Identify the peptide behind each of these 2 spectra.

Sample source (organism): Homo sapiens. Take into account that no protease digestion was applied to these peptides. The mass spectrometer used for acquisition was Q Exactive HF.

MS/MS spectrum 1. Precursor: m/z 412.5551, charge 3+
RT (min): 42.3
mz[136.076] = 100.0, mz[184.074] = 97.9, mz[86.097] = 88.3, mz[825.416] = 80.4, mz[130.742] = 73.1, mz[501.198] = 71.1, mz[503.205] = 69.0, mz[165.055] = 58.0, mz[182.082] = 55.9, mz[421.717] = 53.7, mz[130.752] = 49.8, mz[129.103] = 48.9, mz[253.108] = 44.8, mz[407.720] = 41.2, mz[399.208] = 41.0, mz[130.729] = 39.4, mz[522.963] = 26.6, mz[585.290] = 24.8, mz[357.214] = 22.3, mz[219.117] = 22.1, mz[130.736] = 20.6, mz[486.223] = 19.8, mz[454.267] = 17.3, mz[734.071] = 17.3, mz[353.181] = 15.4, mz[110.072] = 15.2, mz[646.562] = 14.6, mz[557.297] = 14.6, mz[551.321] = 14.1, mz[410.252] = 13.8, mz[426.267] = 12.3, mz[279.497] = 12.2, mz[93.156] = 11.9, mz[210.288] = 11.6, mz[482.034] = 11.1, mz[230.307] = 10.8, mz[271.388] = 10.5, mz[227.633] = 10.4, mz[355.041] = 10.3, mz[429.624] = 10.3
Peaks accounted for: y1 (182.082), b3 (357.214), b4 (454.267), b7++ (421.717), int PHNH (486.223), int PHNHV (585.290), imm(L/I) (86.097), imm(H) (110.072), imm(Y) (136.076)
ID: KLDPHNHVLY, 99%
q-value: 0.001 | Order taken from the database: K1-D3, H5-H7, V8-L9

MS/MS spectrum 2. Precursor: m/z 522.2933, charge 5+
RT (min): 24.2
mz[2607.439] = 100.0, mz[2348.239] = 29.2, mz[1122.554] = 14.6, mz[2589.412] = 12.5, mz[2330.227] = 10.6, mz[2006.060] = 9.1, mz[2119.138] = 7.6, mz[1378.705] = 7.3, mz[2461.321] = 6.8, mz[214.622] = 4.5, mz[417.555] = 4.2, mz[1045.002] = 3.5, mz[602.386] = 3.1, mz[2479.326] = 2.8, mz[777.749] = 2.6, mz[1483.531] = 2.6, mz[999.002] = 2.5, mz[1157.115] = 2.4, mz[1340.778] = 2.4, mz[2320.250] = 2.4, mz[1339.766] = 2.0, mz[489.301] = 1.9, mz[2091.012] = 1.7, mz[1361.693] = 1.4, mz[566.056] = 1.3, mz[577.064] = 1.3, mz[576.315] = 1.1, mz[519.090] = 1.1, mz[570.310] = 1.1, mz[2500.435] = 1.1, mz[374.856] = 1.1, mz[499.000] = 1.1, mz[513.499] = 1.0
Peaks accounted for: y5 (489.301), y6 (602.386), b3++ (214.622), b8 (1122.554), b8+++ (374.856), b9+++ (417.555), b10 (1378.705), b15 (2006.060), b16 (2119.138), b19 (2348.239), b20 (2461.321), y12-NH3 (1340.778), b19-H2O (2330.227), a19 (2320.250), precursor (2607.439)
ID: RRDQKWHDKQYKKAHLGTALK, 90%
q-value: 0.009 | Order taken from the database: R1-D3, Q4-D8, Y11-H15, G17-A19